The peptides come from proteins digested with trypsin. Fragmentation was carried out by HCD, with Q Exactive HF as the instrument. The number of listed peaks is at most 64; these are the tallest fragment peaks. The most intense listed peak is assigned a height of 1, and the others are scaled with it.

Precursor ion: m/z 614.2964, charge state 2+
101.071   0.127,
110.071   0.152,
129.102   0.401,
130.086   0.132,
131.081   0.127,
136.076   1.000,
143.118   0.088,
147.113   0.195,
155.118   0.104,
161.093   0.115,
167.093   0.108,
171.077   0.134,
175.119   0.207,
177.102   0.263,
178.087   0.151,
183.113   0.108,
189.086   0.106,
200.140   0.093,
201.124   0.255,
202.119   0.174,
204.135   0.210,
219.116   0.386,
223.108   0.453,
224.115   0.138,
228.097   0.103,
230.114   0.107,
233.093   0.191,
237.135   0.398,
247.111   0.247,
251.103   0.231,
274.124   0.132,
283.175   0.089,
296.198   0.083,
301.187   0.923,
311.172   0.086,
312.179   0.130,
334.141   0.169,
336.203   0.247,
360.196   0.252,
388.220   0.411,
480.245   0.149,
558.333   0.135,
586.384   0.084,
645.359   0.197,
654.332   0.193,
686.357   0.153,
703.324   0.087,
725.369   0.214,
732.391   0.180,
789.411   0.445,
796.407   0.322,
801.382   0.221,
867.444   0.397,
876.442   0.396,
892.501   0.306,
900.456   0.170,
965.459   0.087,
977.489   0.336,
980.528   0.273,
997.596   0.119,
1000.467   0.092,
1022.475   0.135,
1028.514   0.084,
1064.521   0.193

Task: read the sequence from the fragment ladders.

Precursor neutral mass is 1226.578 Da (m/z 614.2964, charge state 2+).

y series, read from the C-terminus, beginning at water plus a proton (19.018):
y1 147.113: +128.095 = K
y2 204.135: +57.022 = G
y3 301.187: +97.052 = P
y4 388.220: +87.033 = S
y? 645.359: +257.139 = a gap that could be E + K, or R + T
y? 732.391: +87.032 = S
y? 789.411: +57.020 = G
y? 876.442: +87.031 = S
y? 977.489: +101.047 = T
y? 1064.521: +87.032 = S
Going from the last y ion to the whole peptide (MH+): 163.06 = Y

Reading, N- to C-terminus: YSTSGS[gap 257.139]SPGK (unresolved stretches are given as masses).

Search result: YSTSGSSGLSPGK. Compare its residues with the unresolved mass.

257.139: SGL, 257.138 by calculation
Total: 1226.578 Da calculated, 1226.578 Da from the precursor.

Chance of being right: 0.99
Annotated peaks: 147.113 y1 | 204.135 y2 | 301.187 y3 | 388.220 y4 | 645.359 y7 | 732.391 y8 | 789.411 y9 | 876.442 y10 | 977.489 y11 | 1064.521 y12 | 251.103 b2 | 129.102 y1-H2O | 130.086 y1-NH3 | 283.175 y3-H2O | 480.245 y11-H2O(2+) | 233.093 b2-H2O | 334.141 b3-H2O | 223.108 a2 | 161.093 internal-ST-CO | 171.077 internal-ST-H2O | 183.113 internal-LS-H2O | 189.086 internal-ST | 201.124 internal-LS | 136.076 Imm-Y